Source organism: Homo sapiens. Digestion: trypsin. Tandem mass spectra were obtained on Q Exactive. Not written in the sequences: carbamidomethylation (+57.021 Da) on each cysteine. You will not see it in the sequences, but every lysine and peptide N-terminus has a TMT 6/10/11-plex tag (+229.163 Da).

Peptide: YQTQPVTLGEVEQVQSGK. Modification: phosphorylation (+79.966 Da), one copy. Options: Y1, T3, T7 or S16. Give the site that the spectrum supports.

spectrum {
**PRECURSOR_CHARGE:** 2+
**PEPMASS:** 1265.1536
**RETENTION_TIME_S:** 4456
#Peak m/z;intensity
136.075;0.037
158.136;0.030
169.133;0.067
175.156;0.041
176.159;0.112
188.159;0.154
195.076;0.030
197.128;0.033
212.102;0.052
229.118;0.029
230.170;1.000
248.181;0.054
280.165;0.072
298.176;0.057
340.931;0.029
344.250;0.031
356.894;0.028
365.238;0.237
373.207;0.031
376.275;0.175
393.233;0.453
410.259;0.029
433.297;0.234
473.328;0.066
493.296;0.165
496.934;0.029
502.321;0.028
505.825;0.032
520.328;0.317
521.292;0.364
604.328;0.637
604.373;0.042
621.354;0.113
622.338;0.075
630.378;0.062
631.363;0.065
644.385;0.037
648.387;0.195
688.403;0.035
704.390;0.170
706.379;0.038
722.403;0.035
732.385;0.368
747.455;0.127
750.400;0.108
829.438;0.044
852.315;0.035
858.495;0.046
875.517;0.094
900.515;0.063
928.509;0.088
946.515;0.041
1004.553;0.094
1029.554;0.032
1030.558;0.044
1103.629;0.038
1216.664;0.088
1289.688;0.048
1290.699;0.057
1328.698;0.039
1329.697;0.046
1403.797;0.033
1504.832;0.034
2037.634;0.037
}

Ion evidence (b3 at 622.338, b4 at 750.400 and b6 at 946.515) fits T7, not T3. b1 at 393.233, b2 at 521.292 and b4 at 750.400 will fit T7 but will not fit Y1. The evidence from y3 at 520.328, y4 at 648.387 and y5 at 747.455 fits T7 and not S16. It sits on T7: YQTQPVT[Phospho]LGEVEQVQSGK.

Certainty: 0.98
Explained peaks:
- whole tag, 230.170
- b3-H2O, 604.328
- b1, 393.233
- b4-H2O, 732.385
- b2, 521.292
- y3, 520.328
- a1, 365.238
- y2, 433.297
- y4, 648.387
- y1, 376.275
- a2, 493.296
- y5, 747.455
- b4, 750.400
- y7, 1004.553
- y6, 875.517
- b6-H2O, 928.509
- b3, 622.338
- internal PV-CO, 169.133
- y4-NH3, 631.363
- y4-H2O, 630.378
- y10 M+1, 1290.699
- y10, 1289.688
- y6-NH3, 858.495
- b10-H3PO4 M+1, 1329.697
- b5-H2O, 829.438
- b6, 946.515
- b10-H3PO4, 1328.698
- y8, 1103.629
- immonium Y, 136.075
- a4, 722.403
- internal PV, 197.128
- b7-H3PO4, 1029.554
- internal EV, 229.118
- y3-H2O, 502.321